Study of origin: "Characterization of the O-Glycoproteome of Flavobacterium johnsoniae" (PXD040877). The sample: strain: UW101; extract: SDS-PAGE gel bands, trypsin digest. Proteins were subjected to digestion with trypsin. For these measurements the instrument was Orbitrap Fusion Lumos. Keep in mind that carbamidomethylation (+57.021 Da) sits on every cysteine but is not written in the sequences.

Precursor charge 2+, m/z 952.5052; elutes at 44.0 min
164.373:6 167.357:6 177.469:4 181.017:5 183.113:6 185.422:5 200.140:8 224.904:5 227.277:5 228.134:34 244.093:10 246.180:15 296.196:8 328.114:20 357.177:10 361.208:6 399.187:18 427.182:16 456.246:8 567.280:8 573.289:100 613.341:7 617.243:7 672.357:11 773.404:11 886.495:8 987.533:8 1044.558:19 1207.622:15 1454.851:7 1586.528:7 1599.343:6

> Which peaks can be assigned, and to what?
200.140: a2
228.134: b2
244.093: DQ internal
246.180: y2
328.114: PDD internal
357.177: IDQ internal
361.208: y3
427.182: VPDD internal
456.246: b4
567.280: b5-NH3
573.289: y5
672.357: y6
773.404: y7
886.495: y8
987.533: y9
1044.558: y10
1207.622: y11

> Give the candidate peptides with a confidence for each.
- INIDQLYGTLTVPDDVK: almost certain, 99%

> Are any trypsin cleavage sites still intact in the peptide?
Missed cleavages: none.

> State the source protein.
Peptidase family S33 (Fjoh_1717, A5FJ69), residues 35 to 51.